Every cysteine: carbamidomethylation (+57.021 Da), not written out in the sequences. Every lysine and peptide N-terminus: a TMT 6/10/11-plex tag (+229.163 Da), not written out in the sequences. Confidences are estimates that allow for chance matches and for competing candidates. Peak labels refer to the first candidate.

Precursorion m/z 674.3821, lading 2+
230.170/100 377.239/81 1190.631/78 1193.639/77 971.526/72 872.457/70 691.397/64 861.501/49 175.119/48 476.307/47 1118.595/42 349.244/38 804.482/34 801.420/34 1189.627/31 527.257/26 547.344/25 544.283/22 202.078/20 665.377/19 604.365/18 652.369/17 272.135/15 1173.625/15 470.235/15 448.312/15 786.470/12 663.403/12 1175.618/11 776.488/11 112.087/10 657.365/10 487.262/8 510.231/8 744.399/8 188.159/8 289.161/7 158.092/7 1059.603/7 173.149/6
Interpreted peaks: R-NH3 immonium (112.087), y1-NH3 (158.092), y1 (175.119), cleaved tag (230.170), y2-NH3 (272.135), y2 (289.161), a1 (349.244), b1 (377.239), a2 (448.312), y4-NH3 (470.235), b2 (476.307), y4 (487.262), y5-NH3 (527.257), y5 (544.283), b3 (547.344), b4 (604.365), y6 (657.365), a5 (663.403), prec-H2O 2+ (665.377), b5 (691.397), y7 (744.399), a6 (776.488), b6-H2O (786.470), y8 (801.420), b6 (804.482), b7 (861.501), y9 (872.457), y10 (971.526), b9 (1059.603)
Proposed peptide: FVAGSIGPTNR
Confidence: confident
Monoisotopic mass: 1346.7509 Da
Precursor mass error: -1.0 ppm
Matched intensity: 74%
Cleavages seen: 9 of 10
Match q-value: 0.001
Residues the ladder does not order: P8-T9

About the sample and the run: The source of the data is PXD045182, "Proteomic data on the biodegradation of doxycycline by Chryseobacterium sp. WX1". Taxon: Chryseobacterium sp. P567. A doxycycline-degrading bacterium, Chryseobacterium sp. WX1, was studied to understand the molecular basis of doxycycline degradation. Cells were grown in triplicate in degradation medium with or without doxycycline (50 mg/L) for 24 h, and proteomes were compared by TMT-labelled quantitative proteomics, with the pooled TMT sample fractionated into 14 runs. The sample: strain: WX1; material: cells; time: 24 h; medium: doxycycline degradation medium. Enzyme: trypsin. Spectra from Orbitrap Exploris 480, fragmentation method HCD.